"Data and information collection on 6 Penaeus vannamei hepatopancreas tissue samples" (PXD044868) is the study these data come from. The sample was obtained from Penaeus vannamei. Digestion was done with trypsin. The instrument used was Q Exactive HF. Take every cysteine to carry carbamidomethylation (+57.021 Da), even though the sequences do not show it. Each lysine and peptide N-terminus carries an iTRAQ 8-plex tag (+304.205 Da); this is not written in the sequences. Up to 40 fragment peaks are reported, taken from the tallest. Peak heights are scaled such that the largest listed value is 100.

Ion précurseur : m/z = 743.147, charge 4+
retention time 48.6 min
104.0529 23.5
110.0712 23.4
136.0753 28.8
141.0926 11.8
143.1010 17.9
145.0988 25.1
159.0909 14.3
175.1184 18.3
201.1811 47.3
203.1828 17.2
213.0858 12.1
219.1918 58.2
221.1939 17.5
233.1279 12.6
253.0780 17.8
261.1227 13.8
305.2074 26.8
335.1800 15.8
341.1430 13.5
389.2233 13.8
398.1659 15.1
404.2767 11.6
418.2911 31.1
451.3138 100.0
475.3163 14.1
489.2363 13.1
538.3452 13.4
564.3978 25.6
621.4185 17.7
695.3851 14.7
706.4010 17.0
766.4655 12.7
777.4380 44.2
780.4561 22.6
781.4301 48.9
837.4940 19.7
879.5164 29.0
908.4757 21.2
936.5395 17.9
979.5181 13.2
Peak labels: 451.3138: y1+, 564.3978: y2+, 621.4185: y3+, 706.4010: b5+, 777.4380: b6+, 908.4757: b7+, 979.5181: b8+, 104.0529: immonium M, 110.0712: immonium H, 136.0753: immonium Y
Rank 1: GSLSGAMAETTVPYIDLSHNGIK
Certainty: fairly confident, 90%
Other possibilities: -
Modifications: only the fixed ones
Chemical formula: C116[13C]14H213N33[15N]2O41S
Theoretical neutral mass: 2968.5789 Da
Intensity explained: 34%
From protein: Leucine-rich repeat-containing protein 15 (C7M84_002252, A0A3R7QHG7)
Position in protein: 152-174
Species: Penaeus vannamei
Termini: one end was not made by the enzyme